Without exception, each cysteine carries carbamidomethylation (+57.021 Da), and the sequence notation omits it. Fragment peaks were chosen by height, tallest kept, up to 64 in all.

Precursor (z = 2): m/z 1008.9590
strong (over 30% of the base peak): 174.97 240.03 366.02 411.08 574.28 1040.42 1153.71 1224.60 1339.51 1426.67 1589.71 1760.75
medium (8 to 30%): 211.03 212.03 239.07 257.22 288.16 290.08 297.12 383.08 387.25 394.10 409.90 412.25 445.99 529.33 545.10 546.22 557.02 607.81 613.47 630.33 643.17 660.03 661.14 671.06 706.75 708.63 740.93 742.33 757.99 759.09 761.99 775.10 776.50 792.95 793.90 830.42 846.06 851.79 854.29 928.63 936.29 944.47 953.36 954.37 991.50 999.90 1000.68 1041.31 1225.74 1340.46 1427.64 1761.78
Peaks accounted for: 174.97 is y1; 288.16 is y2; 387.25 is y3; 630.33 is y5; 953.36 is y7; 1040.42 is y8; 1153.71 is y9; 1224.60 is y10; 1339.51 is y11; 1426.67 is y12; 1589.71 is y13; 1760.75 is y15; 257.22 is b2; 239.07 is b2-18; 240.03 is b2-17; 297.12 is b3-17; 411.08 is b4-17; 574.28 is b5-17; 999.90 is p-18^2; 412.25 is b4-17 M+1; 954.37 is y7 M+1; 1041.31 is y8 M+1; 1225.74 is y10 M+1; 1340.46 is y11 M+1; 1427.64 is y12 M+1; 1761.78 is y15 M+1
Proposed peptide: QQGNYSDAISCYNEVLR [99%]
Modified residues: only the fixed ones | Precursor error: +1.4 ppm | Order not shown by the fragments: G3-N4, C11-Y12, N13-E14

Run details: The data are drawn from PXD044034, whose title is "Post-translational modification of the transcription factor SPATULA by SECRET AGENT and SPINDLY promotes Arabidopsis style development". Source species: Arabidopsis thaliana. Experimental condition: material: inflorescence. Protease for the digest: trypsin. Instrument = Orbitrap Fusion; fragmentation = HCD. Fragment m/z values are accurate only to about 0.5.